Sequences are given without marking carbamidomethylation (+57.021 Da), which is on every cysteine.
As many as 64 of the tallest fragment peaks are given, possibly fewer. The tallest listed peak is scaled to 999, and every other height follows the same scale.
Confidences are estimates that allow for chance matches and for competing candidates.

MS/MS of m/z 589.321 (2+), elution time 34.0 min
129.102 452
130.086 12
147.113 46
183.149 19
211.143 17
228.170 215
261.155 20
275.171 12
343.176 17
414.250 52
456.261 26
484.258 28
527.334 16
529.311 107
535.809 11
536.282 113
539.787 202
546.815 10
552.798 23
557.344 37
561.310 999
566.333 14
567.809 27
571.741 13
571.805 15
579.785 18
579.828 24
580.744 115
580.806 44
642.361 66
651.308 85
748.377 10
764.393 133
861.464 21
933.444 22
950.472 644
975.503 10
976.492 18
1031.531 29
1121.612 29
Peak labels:
mz,ion
129.102,y1-H2O
130.086,y1-NH3
147.113,y1
211.143,b2-NH3
228.170,b2
275.171,y2
414.250,b3
527.334,b4
536.282,y4
539.787,y8^2
580.806,precursor-NH3^2
642.361,b5
651.308,y5
764.393,y6
933.444,y7-NH3
950.472,y7
1031.531,b8
Top hit: VKWLDNFQK, probability 99%
Molecular formula: C56H84N14O14
Theoretical neutral mass: 1176.6291 Da
Explained intensity: 57%
Observed mass: 1176.627 Da
Stretches of unproven order: N6-F7

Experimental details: Conditions of this sample: run type: standard. Fragmentation type: HCD. Sample: chemically synthesised peptides.